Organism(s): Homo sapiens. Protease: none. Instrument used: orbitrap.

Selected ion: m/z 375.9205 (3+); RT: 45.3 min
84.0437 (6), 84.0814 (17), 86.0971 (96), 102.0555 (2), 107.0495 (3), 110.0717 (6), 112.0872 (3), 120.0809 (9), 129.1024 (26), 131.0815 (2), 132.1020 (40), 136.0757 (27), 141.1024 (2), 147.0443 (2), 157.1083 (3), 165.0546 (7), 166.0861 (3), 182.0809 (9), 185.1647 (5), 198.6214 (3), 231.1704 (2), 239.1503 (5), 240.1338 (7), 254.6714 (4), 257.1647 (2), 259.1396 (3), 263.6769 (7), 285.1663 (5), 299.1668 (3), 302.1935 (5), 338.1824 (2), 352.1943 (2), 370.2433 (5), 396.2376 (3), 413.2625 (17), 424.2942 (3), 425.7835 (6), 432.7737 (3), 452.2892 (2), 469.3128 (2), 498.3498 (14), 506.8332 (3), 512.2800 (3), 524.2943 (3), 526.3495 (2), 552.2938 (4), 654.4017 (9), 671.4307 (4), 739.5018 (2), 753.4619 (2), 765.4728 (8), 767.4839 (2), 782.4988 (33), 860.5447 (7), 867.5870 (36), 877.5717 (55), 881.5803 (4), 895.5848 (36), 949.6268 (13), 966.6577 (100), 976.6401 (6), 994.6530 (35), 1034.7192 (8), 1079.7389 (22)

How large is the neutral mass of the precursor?
1124.740 Da, obtained as 3 × (m/z − 1.00728).

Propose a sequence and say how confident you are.
1. RQKIQKLVL, probability 99%

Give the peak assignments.
84.0437 is imm(Q-NH3) | 84.0814 is imm(K-NH3) | 86.0971 is imm(L/I) | 112.0872 is imm(R-NH3) | 132.1020 is y1 | 198.6214 is b3-NH3++ | 231.1704 is y2 | 254.6714 is b4-H2O++ | 263.6769 is b4++ | 285.1663 is b2 | 370.2433 is p-NH3+++ | 396.2376 is b3-NH3 | 413.2625 is b3 | 469.3128 is internal-QKLV | 498.3498 is a4 | 526.3495 is b4 | 654.4017 is b5 | 765.4728 is b6-NH3 | 782.4988 is b6 | 867.5870 is a7 | 877.5717 is b7-H2O | 895.5848 is b7 | 966.6577 is a8 | 976.6401 is b8-H2O | 994.6530 is b8

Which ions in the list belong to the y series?
y1 and y2.

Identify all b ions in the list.
b2, b3, b4, b5, b6, b7 and b8.